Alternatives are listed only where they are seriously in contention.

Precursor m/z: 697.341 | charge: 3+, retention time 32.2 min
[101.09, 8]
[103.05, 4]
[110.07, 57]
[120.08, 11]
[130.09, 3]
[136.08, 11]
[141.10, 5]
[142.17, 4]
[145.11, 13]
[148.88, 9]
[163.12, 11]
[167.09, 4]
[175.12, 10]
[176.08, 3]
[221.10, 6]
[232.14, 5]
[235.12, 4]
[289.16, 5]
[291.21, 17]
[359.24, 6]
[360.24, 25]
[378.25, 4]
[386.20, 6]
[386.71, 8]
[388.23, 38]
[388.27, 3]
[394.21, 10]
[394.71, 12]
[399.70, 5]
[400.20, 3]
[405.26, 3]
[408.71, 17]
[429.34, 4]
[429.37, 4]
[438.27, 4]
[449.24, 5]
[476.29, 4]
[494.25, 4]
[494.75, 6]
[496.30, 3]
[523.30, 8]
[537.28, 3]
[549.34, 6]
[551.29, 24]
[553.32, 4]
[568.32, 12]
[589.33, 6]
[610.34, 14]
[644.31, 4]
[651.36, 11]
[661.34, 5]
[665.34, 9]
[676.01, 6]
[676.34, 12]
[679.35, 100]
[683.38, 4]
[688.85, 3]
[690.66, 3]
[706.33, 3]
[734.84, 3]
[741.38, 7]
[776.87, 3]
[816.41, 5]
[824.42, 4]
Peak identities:
y1 +R 175.12
y3 +AI 359.24
y4 +H 496.30
y5 +G 553.32
y6 +G 610.34
y7 +M 741.38
y13²⁺ 706.33
b1 +[iTRAQ4plex]-S 232.14
b2 +G 289.16
b3 +V 388.23
b4 +Y 551.29
b5 +Q 679.35
b6 +H 816.41
b6²⁺ 408.71
b9²⁺ +VTG 537.28
y8-CH4SO 824.42
b5-H2O 661.34
b6-H2O²⁺ 399.70
b6-NH3²⁺ 400.20
b7-H2O²⁺ 449.24
a3 360.24
a4 523.30
a5 651.36
prec-CH4SO³⁺ 676.01
H immonium 110.07
Y immonium 136.08
tag ion 145.11
prec-CH4SO³⁺ iso1 676.34
Top candidate: [iTRAQ4plex]-SGVYQHVTGEM[Oxidation]MGGHAIR, strong, 95%
Explained intensity: 66%
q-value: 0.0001
Protein match: Cathepsin B (CTSB, P07858)
Position in protein: 264-281
Observed mass: 2089.001 Da

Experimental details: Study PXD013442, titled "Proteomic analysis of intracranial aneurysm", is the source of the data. The sample under study is from Homo sapiens. Conditions of this sample: material: brain vessel tissue; groups in itraq mix: control and three intracranial aneurysm subgroups (pooled). The protein sample was treated with trypsin for digestion. For these measurements the instrument was LTQ Orbitrap and fragmentation was done by HCD.